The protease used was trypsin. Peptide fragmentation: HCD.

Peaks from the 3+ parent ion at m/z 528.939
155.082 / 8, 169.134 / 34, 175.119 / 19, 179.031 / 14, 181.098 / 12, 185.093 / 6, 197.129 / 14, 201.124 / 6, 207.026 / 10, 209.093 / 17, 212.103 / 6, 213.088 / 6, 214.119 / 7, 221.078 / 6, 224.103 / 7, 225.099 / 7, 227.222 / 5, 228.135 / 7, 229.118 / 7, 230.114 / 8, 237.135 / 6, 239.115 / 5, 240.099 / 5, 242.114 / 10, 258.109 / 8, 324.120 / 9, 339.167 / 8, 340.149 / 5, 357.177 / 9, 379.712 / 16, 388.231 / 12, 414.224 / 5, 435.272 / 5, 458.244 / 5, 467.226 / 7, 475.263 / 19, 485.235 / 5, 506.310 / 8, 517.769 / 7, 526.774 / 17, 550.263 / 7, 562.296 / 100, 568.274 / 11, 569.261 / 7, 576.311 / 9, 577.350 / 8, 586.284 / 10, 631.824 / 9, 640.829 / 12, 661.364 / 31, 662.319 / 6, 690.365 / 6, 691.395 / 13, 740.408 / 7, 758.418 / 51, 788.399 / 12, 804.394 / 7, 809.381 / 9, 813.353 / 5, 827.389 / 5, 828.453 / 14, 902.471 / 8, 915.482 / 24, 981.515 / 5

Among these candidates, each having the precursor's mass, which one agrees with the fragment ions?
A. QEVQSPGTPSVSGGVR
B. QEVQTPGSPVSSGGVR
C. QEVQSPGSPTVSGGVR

The answer is QEVQTPGSPVSSGGVR, option B. Match counts for b and y ions: 10 for A, 13 for B and 6 for C.

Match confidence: confident
Peak labels: int. PG 155.082; int. PV-CO 169.134; y1 175.119; int. SP 185.093; int. PV 197.129; int. EV-CO 201.124; int. GGV 214.119; int. PGS-H2O 224.103; int. VQ 228.135; int. EV 229.118; a2 230.114; b2-H2O 240.099; int. PGS 242.114; b2 258.109; b3-H2O 339.167; b3-NH3 340.149; b3 357.177; y8++ 379.712; y4 388.231; y9-H2O++ 414.224; b4-H2O 467.226; y5 475.263; b4 485.235; y6 562.296; b5-H2O 568.274; b5-NH3 569.261; b5 586.284; y7 661.364; y8-H2O 740.408; y8 758.418; b8-H2O 809.381; b8 827.389; y10 902.471; y11-H2O 981.515